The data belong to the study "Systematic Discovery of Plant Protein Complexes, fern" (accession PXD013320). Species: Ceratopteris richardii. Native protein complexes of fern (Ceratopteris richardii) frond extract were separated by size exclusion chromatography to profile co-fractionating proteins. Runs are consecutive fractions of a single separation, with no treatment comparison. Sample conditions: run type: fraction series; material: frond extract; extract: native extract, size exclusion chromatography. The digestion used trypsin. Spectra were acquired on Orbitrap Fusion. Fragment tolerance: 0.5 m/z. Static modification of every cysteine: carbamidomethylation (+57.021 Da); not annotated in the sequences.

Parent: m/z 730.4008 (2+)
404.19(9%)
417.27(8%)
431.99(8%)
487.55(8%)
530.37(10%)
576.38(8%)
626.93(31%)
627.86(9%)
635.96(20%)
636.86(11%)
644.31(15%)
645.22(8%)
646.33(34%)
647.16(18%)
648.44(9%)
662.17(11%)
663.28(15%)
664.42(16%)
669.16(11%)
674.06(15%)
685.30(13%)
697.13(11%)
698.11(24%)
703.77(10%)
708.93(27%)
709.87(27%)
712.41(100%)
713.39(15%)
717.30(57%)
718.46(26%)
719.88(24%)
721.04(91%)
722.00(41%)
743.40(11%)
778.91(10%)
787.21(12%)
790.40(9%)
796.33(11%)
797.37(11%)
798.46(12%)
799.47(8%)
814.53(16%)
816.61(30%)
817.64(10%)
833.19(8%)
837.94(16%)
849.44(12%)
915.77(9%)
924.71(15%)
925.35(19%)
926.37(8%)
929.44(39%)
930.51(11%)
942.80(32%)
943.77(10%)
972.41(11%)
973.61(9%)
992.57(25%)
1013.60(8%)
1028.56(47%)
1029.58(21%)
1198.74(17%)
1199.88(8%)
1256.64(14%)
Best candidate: NM(+15.99)GIVLVAGATGGVGK [almost certain, 99%]
PTMs: oxidation on M2
Monoisotopic mass: 1458.7864 Da
Mass error: +0.4 ppm
Share of listed intensity explained: 43%
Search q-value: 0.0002
Protein's organism: Ceratopteris richardii
Order taken from the database: N1-M2, G3-I4, G9-T11, G12-V14, G15-K16
Annotated peaks: 417.27 -> y5; 646.33 -> y8 +GAT; 717.30 -> y9 +A; 816.61 -> y10 +V; 929.44 -> y11 +L; 1028.56 -> y12 +V; 1198.74 -> y14 +GI; 431.99 -> b4; 644.31 -> b6 +VL; 743.40 -> b7 +V; 814.53 -> b8 +A; 1256.64 -> b14; 798.46 -> y10-H2O; 797.37 -> b8-NH3; 404.19 -> a4; 721.04 -> parent-H2O++; 645.22 -> b6 isotope; 647.16 -> y8 isotope; 718.46 -> y9 isotope; 817.64 -> y10 isotope; 930.51 -> y11 isotope; 1029.58 -> y12 isotope; 1199.88 -> y14 isotope